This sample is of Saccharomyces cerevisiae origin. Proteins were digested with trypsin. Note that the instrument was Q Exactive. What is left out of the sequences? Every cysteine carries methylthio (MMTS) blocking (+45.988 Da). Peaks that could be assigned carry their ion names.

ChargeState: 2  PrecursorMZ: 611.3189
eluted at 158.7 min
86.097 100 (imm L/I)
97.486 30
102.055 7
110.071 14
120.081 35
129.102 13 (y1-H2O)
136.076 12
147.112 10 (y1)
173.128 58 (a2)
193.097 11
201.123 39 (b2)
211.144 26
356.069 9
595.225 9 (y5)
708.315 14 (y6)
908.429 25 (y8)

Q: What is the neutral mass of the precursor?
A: 1220.623 Da, calculated as (m/z − 1.00728) × 2.

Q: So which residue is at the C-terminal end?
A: Lysine, symbol K.

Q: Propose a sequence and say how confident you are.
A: SILSILCNQGK
Conf.: 99%

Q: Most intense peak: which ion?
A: m/z 86.097 = imm L/I; the immonium ion of leucine or isoleucine.